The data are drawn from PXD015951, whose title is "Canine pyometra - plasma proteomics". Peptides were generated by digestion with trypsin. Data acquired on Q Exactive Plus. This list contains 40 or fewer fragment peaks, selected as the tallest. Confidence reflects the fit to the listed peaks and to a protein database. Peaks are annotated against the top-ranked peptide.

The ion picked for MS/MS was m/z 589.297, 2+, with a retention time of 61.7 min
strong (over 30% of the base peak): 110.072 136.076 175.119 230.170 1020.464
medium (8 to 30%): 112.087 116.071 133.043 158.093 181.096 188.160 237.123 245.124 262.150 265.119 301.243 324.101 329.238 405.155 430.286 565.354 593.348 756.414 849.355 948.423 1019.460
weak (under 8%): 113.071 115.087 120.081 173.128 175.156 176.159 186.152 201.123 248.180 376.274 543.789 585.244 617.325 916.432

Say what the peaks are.
y1 +R at 175.119 | y2 +S at 262.150 | y4 +YC(+57.02) at 585.244 | y6 +TY at 849.355 | b1 +(+229.16)-V at 329.238 | b2 +T at 430.286 | b3 +Y at 593.348 | b4 +Y at 756.414 | y1-NH3 at 158.093 | y2-NH3 at 245.124 | y3-NH3 at 405.155 | a1 at 301.243 | a3 at 565.354 | int(TY-CO) at 237.123 | int(TY) at 265.119 | int(YC(+57.02)) at 324.101 | imm(R-NH3) at 112.087 | imm(C(cam)) at 133.043 | imm(Y) at 136.076 | cleaved tag at 230.170

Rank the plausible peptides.
(+229.16)-VTYYC(+57.02)SR
P(correct): 99%